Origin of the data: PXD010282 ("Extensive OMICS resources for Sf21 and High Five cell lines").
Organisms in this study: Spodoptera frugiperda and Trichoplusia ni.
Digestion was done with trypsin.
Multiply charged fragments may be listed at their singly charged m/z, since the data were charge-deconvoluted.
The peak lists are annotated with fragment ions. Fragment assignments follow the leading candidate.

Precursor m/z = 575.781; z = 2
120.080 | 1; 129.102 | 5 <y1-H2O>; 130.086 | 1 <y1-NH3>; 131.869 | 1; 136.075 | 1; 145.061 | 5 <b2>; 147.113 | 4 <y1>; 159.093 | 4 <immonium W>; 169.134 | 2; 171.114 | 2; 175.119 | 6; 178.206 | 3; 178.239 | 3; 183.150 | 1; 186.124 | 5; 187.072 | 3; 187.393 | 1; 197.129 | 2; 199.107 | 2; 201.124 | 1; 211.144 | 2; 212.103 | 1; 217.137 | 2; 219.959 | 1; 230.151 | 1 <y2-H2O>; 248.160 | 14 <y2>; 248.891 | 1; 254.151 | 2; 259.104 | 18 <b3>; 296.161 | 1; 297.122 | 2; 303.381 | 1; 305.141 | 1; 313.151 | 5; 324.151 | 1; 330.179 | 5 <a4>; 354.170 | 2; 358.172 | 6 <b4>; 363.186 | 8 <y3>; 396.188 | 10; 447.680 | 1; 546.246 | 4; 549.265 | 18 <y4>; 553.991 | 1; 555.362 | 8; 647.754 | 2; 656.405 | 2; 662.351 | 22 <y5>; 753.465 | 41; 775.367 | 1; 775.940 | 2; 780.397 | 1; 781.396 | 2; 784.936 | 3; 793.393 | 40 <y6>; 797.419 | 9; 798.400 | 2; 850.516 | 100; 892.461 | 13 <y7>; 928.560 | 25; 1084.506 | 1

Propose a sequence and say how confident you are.
1) SGNVMIWDTK, probability 99%

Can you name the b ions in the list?
b2, b3 and b4.